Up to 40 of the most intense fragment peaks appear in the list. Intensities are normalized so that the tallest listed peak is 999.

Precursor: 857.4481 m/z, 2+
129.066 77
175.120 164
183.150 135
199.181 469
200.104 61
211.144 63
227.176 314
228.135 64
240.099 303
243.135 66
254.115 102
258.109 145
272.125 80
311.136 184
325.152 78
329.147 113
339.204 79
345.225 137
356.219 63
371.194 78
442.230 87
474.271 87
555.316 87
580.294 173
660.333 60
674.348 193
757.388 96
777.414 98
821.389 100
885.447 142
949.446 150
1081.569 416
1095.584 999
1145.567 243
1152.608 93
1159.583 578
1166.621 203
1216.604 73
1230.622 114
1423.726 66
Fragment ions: y1 = 175.120; y3 = 345.225; y4 = 474.271; y6 = 674.348; y7 = 821.389; y8 = 949.446; y10 = 1159.583; y10²⁺ = 580.294; y11 = 1230.622; b2 = 227.176; b3 = 356.219; b5 = 555.316; y7-CH4SO = 757.388; y8-CH4SO = 885.447; y10-CH4SO = 1095.584; y11-CH4SO = 1166.621; y13-CH4SO = 1423.726; a2 = 199.181; int. EQA-H2O = 311.136; int. EQA = 329.147; int. PIQ = 339.204; int. IEQ = 371.194; int. IEQA = 442.230
Likeliest peptide: LIEQAPIQM[Oxidation]GE[Methyl]EAVR (fairly high)
Modifications: oxidation on M9 and methylation on E11 | Chemical formula: C73H124N20O25S | Calculated mass: 1712.8767 Da | Error: +2.9 ppm | Matched intensity: 68% | Bond coverage: 10 of 14 | Taxon: Homo sapiens

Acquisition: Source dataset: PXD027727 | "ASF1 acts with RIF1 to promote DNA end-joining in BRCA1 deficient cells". This one is from Homo sapiens. Proteins were cut into peptides with trypsin. These are HCD spectra acquired on Q Exactive HF.